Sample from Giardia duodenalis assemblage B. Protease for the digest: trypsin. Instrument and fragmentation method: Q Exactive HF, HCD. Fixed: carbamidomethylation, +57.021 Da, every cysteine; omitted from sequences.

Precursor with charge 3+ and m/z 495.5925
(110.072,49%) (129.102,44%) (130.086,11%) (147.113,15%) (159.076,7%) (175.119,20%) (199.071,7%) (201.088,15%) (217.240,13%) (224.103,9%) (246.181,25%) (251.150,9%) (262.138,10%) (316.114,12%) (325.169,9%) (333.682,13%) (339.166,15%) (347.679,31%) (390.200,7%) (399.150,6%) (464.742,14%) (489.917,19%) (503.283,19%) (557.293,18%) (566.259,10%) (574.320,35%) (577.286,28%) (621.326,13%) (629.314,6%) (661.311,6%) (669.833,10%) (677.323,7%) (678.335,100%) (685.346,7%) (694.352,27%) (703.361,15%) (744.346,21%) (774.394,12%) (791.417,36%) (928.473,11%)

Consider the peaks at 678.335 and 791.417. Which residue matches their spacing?
A residue mass of 113.084, that of leucine or isoleucine (L/I), matches the observed gap of 113.082.

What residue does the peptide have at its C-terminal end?
The residue is arginine (R).

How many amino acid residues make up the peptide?
13 residues long.

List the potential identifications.
KDAELHITGGCKR
Confidence: confident

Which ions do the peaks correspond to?
immonium H 110.072
internal-TG 159.076
y1 175.119
internal-AE 201.088
internal-LH 251.150
internal-DAE 316.114
b6-NH3++ 339.166
b6++ 347.679
y8++ 464.742
precursor-NH3+++ 489.917
b5 557.293
y5 577.286
y11++ 621.326
y6-NH3 661.311
y12-H2O++ 669.833
b6-NH3 677.323
y6 678.335
b6 694.352
y7-NH3 774.394
y7 791.417
y8 928.473
Probably co-isolated: ESAEALQDK, charge 2, m/z 495.74; its peaks: y1 147.113, y2 262.138, y3 390.200, y4 503.283, y5 574.320, y6 703.361